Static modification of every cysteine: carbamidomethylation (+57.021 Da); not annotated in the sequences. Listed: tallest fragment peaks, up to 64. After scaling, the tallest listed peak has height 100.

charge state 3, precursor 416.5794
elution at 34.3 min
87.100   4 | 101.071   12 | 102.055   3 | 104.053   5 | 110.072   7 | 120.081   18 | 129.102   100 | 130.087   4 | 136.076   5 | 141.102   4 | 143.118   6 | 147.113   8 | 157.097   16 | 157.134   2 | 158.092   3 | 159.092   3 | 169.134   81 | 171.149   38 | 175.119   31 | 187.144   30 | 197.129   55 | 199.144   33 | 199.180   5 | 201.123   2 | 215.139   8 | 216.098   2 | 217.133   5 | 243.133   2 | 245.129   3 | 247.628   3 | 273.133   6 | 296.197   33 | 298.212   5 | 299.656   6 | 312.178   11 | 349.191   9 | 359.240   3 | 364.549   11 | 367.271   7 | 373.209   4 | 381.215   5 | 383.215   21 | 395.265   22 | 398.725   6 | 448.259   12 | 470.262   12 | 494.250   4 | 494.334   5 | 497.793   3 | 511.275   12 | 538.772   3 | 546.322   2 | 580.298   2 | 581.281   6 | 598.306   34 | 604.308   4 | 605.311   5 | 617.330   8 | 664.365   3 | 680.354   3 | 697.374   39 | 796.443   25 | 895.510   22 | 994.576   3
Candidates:
- GVPVVVVSQAHR: 0.99
Mods: none
Intensity explained: 79%
Backbone bonds with an ion: 10 of 11
Protein: asparaginase (ansA, Q1D1X2)
Measured neutral mass: 1246.716 Da
Stretches of unproven order: G1-V2
Ions assigned: a2 129.102, VP-CO internal 169.134, VP internal 197.129, y6 697.374, VV-CO internal 171.149, y5 598.306, VV internal 199.144, VPV internal 296.197, y1 175.119, y7 796.443, VPVV internal 395.265, y8 895.510, y3 383.215, b2 157.097, y4 511.275, y8++ 448.259, imm(Q) 101.071, y2 312.178, y10+++ 364.549, y6++ 349.191, imm(H) 110.072, y7++ 398.725, y5++ 299.656, y5-NH3 581.281, PVVVV internal 494.334, VVV internal 298.212, y4-NH3 494.250, y9 994.576, y9++ 497.793, y6-NH3 680.354, y1-NH3 158.092, y4-NH3++ 247.628, y5-H2O 580.298, SQ internal 216.098, y10++ 546.322

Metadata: The material is from Myxococcus xanthus DK 1622. Conditions of this sample: strain: DK1622 derivative. Protein cleavage by trypsin. The mass spectrometer was Q Exactive.